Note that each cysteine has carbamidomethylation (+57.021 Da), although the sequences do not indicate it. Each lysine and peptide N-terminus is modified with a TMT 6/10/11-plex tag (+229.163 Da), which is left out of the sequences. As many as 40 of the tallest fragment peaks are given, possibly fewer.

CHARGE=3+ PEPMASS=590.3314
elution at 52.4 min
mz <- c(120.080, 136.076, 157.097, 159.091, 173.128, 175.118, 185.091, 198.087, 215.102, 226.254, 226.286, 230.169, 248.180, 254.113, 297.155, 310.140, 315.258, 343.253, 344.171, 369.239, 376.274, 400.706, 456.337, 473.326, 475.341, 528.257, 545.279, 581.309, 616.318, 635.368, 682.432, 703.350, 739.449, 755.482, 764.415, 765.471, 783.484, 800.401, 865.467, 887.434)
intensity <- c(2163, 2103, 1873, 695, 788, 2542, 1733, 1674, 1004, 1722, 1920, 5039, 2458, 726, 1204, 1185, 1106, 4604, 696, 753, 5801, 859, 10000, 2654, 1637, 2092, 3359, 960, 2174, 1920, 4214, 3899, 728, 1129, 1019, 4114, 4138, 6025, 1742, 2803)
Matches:
1. LLPETVSPSAPSWR (near certain)
Elemental formula: C78[13C]4H130N19[15N]O23
Calculated mass: 1767.9722 Da
Backbone bonds with an ion: 10 of 13
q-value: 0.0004
Protein match: Chromobox protein homolog 6 (CBX6, O95503)
Protein positions: 295-308
Species: Homo sapiens
Assignments:
- 175.12: y1
- 545.28: y4
- 616.32: y5
- 703.35: y6
- 800.40: y7
- 400.71: y7^2+
- 887.43: y8
- 343.25: b1
- 456.34: b2
- 682.43: b4
- 783.48: b5
- 344.17: y2-NH3
- 528.26: y4-NH3
- 765.47: b5-H2O
- 315.26: a1
- 755.48: a5
- 157.10: internal SP-CO
- 185.09: internal SP
- 159.09: immonium W
- 230.17: cleaved tag

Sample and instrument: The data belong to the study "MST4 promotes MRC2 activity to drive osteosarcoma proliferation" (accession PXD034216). Taxon: Homo sapiens. Proteins were proteolysed with trypsin. Data were collected with HCD fragmentation on Orbitrap Fusion.